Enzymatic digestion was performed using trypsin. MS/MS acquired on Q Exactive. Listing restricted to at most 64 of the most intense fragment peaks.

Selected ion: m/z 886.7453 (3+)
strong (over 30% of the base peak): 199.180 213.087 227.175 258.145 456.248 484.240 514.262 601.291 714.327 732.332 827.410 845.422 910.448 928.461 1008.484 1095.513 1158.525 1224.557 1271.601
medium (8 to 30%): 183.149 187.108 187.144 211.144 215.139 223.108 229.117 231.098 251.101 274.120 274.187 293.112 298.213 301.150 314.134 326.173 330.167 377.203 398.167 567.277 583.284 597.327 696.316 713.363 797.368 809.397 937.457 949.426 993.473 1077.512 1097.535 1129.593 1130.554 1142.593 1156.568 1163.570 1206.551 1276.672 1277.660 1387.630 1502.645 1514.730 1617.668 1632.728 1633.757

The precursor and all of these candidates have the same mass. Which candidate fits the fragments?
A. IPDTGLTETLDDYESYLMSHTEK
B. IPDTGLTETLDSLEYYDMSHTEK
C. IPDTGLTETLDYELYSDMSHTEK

Option: A; peptide: IPDTGLTETLDDYESYLMSHTEK.

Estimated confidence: 0.95
Identified fragments: 1095.513 = y9, 732.332 = y6, 1271.601 = b12, 845.422 = y7, 601.291 = y5, 1224.557 = y10, 1008.484 = y8, 484.240 = b5, 827.410 = b8, 714.327 = y6-H2O, 514.262 = y4, 213.087 = internal PD, 910.448 = b9-H2O, 456.248 = a5, 258.145 = y2-H2O, 928.461 = b9, 1158.525 = y20-NH3(2+), 314.134 = internal PDT, 1617.668 = y13, 377.203 = y3, 251.101 = internal SY, 597.327 = b6, 211.144 = b2, 183.149 = a2, 223.108 = internal SY-CO, 1387.630 = y11, 583.284 = y5-H2O, 187.144 = internal LT-CO, 215.139 = internal LT, 1206.551 = y10-H2O, 809.397 = b8-H2O, 326.173 = b3, 293.112 = internal YE, 1077.512 = y9-H2O, 1156.568 = b11, 1632.728 = b15-H2O, 330.167 = internal TLD, 301.150 = y5(2+), 229.117 = internal LD, 1502.645 = y12, 231.098 = internal TE